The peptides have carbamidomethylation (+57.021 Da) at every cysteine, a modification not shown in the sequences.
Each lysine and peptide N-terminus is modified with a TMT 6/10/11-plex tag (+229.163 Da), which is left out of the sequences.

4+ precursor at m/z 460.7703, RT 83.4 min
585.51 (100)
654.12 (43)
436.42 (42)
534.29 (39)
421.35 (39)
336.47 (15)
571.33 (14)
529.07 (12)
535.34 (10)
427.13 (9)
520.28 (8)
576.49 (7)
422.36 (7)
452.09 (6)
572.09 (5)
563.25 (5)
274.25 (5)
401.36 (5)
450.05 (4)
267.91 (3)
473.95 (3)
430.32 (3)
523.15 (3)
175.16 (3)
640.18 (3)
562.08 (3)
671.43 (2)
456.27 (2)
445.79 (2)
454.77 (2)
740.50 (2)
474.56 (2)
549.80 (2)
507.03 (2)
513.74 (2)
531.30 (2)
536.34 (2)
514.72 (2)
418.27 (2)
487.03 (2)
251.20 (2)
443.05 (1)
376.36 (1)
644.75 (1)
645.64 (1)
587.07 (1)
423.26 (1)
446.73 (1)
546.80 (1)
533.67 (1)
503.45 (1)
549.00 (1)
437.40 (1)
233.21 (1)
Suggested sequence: MGLNRPGTLHLFVR
Posterior probability: 99%
Modified residues: only the fixed ones
Molecular formula: C80[13C]4H139N24[15N]O19S
Theoretical neutral mass: 1839.0504 Da
Precursor mass error: +0.9 ppm
Explained intensity: 74%
Bonds covered: 7 of 13
Protein match: Ubiquitin-activating enzyme E1 1 (PAPYR_214, A0ABQ8UWM5)
Location: 322-335
Taxon: Paratrimastix pyriformis
Neutral mass: 1839.052 Da
Order not shown by the fragments: M1-P6, G7-T8
Annotated peaks:
175.16,y1
267.91,y4(2+)
274.25,y2
336.47,y5(2+)
421.35,y3
422.36,y3 M+1
436.42,b10(3+)
450.05,b6(2+)
529.07,b8(2+)
534.29,y4
535.34,y4 M+1
585.51,b9(2+)
654.12,b10(2+)
671.43,y5

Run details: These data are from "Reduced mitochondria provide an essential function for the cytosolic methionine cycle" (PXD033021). The sample derives from Paratrimastix pyriformis. Conditions of this sample: material: cells; tmt channels: differential centrifugation subcellular fractions (LOPIT). Proteolysis: trypsin. Tandem mass spectra were obtained on Orbitrap Fusion by means of CID fragmentation. Fragment tolerance: 0.5 m/z.